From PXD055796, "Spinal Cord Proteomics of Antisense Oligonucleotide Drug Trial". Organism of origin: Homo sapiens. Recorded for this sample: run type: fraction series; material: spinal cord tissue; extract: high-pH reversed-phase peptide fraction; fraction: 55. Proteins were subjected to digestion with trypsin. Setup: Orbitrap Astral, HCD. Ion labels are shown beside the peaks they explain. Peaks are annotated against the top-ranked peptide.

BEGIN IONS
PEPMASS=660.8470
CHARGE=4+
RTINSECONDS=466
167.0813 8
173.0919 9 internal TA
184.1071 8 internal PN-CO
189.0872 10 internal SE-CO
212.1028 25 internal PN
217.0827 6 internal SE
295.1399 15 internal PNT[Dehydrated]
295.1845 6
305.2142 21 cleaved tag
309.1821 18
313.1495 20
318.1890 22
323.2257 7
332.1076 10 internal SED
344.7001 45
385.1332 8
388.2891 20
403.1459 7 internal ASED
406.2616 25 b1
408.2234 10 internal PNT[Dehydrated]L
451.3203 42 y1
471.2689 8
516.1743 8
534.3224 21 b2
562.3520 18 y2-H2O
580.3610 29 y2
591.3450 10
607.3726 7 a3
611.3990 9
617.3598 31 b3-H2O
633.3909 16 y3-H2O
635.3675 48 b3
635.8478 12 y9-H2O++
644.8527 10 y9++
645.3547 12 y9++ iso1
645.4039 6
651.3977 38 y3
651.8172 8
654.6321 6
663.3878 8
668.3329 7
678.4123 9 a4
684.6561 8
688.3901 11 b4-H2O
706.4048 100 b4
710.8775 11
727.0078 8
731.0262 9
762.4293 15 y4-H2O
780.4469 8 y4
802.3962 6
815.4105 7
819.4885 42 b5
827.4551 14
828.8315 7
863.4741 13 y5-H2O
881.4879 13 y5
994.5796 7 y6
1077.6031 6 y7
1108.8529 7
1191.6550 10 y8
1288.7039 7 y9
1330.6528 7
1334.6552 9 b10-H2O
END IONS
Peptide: [TMTpro]-TQTAIASEDMPNT[Dehydrated]LTEAEK[TMTpro]
Confidence: moderate, 75%
Other candidates: [TMTpro]-TQTAIASEDMPNTLT[Dehydrated]EAEK[TMTpro], very low, 5%
Same sequence; the site is what is uncertain.
Measured neutral mass: 2639.359 Da